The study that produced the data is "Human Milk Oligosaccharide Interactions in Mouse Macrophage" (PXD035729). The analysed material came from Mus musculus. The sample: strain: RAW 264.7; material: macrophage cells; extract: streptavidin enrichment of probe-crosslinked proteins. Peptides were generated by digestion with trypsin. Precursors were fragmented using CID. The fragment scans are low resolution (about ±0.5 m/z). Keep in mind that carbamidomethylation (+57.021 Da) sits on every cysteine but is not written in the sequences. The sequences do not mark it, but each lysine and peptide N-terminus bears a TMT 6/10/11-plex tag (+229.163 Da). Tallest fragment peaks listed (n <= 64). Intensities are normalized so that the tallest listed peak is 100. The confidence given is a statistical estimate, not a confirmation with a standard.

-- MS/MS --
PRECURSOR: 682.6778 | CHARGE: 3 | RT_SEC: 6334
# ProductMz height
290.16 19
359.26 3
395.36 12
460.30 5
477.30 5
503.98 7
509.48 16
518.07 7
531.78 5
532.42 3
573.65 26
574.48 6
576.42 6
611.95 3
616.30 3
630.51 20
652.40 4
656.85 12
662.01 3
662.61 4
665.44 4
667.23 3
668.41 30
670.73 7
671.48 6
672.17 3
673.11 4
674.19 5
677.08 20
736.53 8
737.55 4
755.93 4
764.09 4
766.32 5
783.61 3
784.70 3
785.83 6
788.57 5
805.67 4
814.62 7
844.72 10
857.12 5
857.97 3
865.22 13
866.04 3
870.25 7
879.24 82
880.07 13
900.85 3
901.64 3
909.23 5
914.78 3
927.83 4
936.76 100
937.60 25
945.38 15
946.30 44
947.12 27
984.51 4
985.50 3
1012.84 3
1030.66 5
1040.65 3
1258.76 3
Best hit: ETIPLQESTLYTEDR plus a sodium ion in place of a proton (+21.982 Da), site not determined
Confidence: 30%
Ions assigned: 290.16 [y2] | 503.98 [y8++] | 573.65 [b3] | 574.48 [b3 isotope] | 670.73 [b4] | 677.08 [p-H2O+++] | 783.61 [b5] | 844.72 [y14++] | 879.24 [b13++] | 936.76 [b14++]